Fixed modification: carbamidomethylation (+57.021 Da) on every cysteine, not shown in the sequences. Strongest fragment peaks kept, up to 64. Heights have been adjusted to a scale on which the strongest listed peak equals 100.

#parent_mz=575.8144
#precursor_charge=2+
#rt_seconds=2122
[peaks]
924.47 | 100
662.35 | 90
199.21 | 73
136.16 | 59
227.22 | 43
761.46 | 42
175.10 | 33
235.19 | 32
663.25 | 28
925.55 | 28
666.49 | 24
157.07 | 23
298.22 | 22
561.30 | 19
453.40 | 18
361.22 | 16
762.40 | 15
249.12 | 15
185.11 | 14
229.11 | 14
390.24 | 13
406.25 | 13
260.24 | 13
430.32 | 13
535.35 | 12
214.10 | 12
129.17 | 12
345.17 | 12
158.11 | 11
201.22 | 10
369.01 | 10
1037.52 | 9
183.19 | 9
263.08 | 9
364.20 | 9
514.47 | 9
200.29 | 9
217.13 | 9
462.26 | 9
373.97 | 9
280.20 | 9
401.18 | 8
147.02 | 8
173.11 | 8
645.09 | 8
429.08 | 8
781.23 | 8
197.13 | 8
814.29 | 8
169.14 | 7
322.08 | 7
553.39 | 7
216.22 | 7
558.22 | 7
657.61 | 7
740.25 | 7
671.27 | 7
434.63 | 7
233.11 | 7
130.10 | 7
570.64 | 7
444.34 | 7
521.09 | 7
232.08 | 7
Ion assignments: 175.10 [y1 +R] | 561.30 [y5] | 662.35 [y6 +T] | 761.46 [y7 +V] | 924.47 [y8 +Y] | 1037.52 [y9 +L] | 227.22 [b2 +LL] | 390.24 [b3 +Y] | 157.07 [y1-H2O] | 430.32 [y4-NH3] | 199.21 [a2] | 136.16 [imm Y] | 663.25 [y6 isotope] | 762.40 [y7 isotope] | 925.55 [y8 isotope]
Best candidate: LLYVTNNASR, 99%
PTMs: none
Molecular formula: C50H83N15O16
Theoretical neutral mass: 1149.6142 Da
Mass error: +0.0 ppm
Share of listed intensity explained: 54%
Protein's organism: Mycolicibacterium smegmatis
Residues whose order the peaks leave open: N6-S9

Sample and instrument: Organism(s): Mycolicibacterium smegmatis. Sample details: material: whole cells; medium: Middlebrook 7H9; time: mid-exponential phase (OD600 0.8); genotype: wild type. Proteins were digested with trypsin. MS instrument: Orbitrap Fusion. Low-resolution MS/MS; allow 0.5 m/z on fragment masses.